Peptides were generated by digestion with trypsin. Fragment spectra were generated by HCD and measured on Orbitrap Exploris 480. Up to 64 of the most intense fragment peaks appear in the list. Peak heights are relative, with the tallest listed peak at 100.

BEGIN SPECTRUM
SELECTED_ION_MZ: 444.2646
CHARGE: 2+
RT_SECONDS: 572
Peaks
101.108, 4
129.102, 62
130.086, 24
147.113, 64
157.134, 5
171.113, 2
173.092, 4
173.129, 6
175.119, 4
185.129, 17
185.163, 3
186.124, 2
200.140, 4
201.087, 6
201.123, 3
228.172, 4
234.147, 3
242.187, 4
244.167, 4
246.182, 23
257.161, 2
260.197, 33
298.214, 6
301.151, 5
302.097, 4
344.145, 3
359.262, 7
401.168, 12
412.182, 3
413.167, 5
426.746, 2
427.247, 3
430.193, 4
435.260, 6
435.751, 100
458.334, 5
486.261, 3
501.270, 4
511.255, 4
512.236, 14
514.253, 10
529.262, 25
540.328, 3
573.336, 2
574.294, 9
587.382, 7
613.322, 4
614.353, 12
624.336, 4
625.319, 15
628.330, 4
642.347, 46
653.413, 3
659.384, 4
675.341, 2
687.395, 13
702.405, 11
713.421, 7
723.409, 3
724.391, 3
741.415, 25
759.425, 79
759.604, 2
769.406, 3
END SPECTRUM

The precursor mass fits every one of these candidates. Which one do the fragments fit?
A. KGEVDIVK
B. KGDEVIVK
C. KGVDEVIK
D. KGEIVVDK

Candidate B.

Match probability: 0.99
Assignments: 147.113 = y1 +K; 246.182 = y2 +V; 359.262 = y3 +I; 458.334 = y4 +V; 587.382 = y5 +E; 702.405 = y6 +D; 759.425 = y7 +G; 186.124 = b2 +KG; 301.151 = b3 +D; 430.193 = b4 +E; 529.262 = b5 +V; 642.347 = b6 +I; 741.415 = b7 +V; 129.102 = y1-H2O; 130.086 = y1-NH3; 228.172 = y2-H2O; 412.182 = b4-H2O; 413.167 = b4-NH3; 511.255 = b5-H2O; 512.236 = b5-NH3; 624.336 = b6-H2O; 625.319 = b6-NH3; 723.409 = b7-H2O; 724.391 = b7-NH3; 101.108 = a1; 501.270 = a5; 614.353 = a6; 713.421 = a7; 435.260 = p-H2O++; 435.751 = p-NH3++; 302.097 = internal GDE; 344.145 = internal DEV; 401.168 = internal GDEV